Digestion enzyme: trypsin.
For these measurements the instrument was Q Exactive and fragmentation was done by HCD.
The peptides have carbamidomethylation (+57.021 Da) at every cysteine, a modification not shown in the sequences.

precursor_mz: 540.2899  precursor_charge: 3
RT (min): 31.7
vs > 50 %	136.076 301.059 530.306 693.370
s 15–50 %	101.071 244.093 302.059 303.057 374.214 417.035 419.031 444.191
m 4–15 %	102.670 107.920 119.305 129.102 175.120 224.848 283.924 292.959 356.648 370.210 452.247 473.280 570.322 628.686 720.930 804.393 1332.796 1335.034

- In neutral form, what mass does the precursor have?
  (m/z − 1.00728) × 3 = 1617.848 Da.

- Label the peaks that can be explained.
  y5 (530.306), y6 (693.370), Y immonium (136.076), y3 (374.214), int. DQ (244.093), a1 (101.071), b3 (370.210), b4-NH3 (452.247), y4 (473.280), b5 (570.322), y1 (175.120)

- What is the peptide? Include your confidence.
  1) QLQVTLDQYGVAQR	99%

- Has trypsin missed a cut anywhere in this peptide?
  The peptide contains none.